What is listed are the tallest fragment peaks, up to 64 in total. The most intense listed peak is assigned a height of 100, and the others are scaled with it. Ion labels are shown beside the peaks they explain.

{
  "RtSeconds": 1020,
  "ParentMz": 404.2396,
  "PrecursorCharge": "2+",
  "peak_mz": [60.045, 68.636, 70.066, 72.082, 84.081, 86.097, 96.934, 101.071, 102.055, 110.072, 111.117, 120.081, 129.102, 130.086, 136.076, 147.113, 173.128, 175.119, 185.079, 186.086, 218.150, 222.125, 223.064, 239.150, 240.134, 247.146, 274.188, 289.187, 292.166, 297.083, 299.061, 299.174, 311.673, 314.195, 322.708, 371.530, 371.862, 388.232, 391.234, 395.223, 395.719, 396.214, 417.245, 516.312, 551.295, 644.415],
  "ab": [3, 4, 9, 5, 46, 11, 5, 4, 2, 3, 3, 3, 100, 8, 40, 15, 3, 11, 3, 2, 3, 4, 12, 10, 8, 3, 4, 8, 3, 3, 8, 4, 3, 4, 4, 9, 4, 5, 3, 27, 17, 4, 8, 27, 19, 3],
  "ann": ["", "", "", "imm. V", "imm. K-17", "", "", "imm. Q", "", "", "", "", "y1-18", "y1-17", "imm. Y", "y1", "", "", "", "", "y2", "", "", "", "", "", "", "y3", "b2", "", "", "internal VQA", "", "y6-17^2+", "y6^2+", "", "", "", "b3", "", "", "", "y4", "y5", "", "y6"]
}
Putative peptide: YKVQAAK
Probability correct: 0.99
Other possibilities: none found
Monoisotopic mass: 806.4650 Da
Mass error: -0.5 ppm
Matched intensity: 59%
Backbone bonds with an ion: 6 of 6
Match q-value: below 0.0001
From protein: Acetyl-CoA carboxylase, isoform A (Acc, A1Z784)
Taxon: Drosophila melanogaster
Measured neutral mass: 806.465 Da

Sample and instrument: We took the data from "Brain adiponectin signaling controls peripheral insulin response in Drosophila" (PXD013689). In terms of species, the sample is from Drosophila melanogaster. Enzyme used for proteolysis: trypsin. Acquisition was done on Q Exactive.